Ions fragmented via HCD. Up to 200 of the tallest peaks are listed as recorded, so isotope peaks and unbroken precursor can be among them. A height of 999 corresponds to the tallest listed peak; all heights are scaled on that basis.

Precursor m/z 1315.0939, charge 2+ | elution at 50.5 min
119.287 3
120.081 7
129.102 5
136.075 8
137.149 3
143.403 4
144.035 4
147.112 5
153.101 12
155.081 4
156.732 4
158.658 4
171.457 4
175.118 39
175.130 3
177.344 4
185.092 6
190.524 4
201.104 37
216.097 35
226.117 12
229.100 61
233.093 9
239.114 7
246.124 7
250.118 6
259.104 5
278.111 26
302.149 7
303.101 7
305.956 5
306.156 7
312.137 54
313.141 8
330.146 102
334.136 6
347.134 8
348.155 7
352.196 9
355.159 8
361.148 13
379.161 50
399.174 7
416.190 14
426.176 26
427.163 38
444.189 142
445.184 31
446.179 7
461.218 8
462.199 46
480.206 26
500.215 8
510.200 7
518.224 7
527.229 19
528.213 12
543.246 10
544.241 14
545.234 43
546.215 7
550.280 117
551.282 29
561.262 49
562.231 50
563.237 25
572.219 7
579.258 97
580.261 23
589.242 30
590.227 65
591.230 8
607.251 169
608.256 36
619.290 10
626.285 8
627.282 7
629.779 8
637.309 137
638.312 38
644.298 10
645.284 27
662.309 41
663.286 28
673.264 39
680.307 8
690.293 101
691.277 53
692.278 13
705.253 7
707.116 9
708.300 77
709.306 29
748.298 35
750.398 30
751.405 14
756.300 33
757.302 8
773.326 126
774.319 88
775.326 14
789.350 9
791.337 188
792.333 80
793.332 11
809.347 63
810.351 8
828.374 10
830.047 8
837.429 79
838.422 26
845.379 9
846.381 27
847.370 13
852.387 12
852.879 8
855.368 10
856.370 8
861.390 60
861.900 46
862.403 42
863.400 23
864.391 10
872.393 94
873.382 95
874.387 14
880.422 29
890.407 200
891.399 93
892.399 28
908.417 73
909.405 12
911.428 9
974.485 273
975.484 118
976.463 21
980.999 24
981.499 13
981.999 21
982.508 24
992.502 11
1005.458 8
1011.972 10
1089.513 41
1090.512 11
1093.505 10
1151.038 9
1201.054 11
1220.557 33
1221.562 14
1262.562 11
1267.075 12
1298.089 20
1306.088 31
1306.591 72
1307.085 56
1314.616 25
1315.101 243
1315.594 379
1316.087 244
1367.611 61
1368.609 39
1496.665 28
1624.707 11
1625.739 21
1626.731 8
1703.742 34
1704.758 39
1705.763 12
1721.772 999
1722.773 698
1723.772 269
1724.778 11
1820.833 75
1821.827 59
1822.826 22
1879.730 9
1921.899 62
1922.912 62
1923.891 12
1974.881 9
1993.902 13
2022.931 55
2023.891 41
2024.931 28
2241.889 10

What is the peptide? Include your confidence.
PMTNYTTVPQEFMDHSISPFMR
Conf.: 0.99

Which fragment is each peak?
1721.772 [y14] | 1722.773 [y14 M+1] | 1315.594 [p^2 M+1] | 974.485 [y8] | 1723.772 [y14 M+2] | 1316.087 [p^2 M+2] | 1315.101 [p^2] | 890.407 [b8-H2O] | 791.337 [b7-H2O] | 607.251 [b5] | 444.189 [b4] | 637.309 [y5] | 975.484 [y8 M+1] | 550.280 [y4] | 330.146 [b3] | 690.293 [b6-H2O] | 579.258 [a5] | 891.399 [b8-NH3] | 792.333 [b7-H2O M+1] | 837.429 [y7] | 708.300 [b6] | 1820.833 [y15] | 908.417 [b8] | 1306.591 [p-NH3^2] | 590.227 [b5-NH3] | 809.347 [b7] | 1922.912 [y16 M+1] | 1921.899 [y16] | 1367.611 [y11] | 229.100 [b2] | 861.390 [y14^2] | 1821.827 [y15 M+1] | 1307.085 [p-NH3^2 M+1] | 2022.931 [y17] | 312.137 [b3-H2O] | 691.277 [b6-NH3] | 379.161 [TNY internal] | 1089.513 [y9] | 175.118 [y1] | 1704.758 [y14-NH3] | 1368.609 [y11 M+1] | 427.163 [b4-NH3] | 638.312 [y5 M+1] | 201.104 [a2] | 608.256 [b5 M+1] | 748.298 [PQEFMD internal] | 216.097 [TN internal] | 1703.742 [y14-H2O] | 1220.557 [y10] | 1306.088 [p-H2O^2] | 750.398 [y6] | 589.242 [b5-H2O] | 880.422 [a8] | 709.306 [b6 M+1] | 551.282 [y4 M+1] | 1496.665 [y12] | 892.399 [b8-NH3 M+1] | 426.176 [b4-H2O] | 480.206 [TNYT internal] | 278.111 [NY internal] | 580.261 [a5 M+1] | 1822.826 [y15 M+2] | 1221.562 [y10 M+1] | 751.405 [y6 M+1] | 361.148 [TNY-H2O internal] | 692.278 [b6-NH3 M+1] | 1705.763 [y14-NH3 M+1] | 226.117 [PQ internal] | 852.387 [y14-H2O^2] | 1201.054 [y20^2] | 793.332 [b7-H2O M+2] | 1624.707 [y13] | 1090.512 [y9 M+1] | 1262.562 [b11] | 1724.778 [y14 M+3] | 1093.505 [y18^2] | 1011.972 [y17^2] | 1974.881 [b17-H2O] | 233.093 [MT internal] | 347.134 [MTN internal] | 355.159 [PQE internal] | 810.351 [b7 M+1] | 1005.458 [b9] | 591.230 [b5-NH3 M+1] | 136.075 [immonium Y] | 680.307 [a6] | 313.141 [b3-H2O M+1] | 120.081 [immonium F] | 510.200 [MTNY internal] | 302.149 [a3] | 306.156 [y2] | 185.092 [SP internal] | 250.118 [NY-CO internal]

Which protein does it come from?
Sulfotransferase 1A1 (SULT1A1, P50225), residues 236 to 257.

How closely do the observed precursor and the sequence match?
Taking 1315.0978 as the calculated m/z, the error equals -3.0 ppm.

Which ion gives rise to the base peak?
It is y14 at m/z 1721.772: the last 14 residues (PQEFMDHSISPFMR), charge 1+.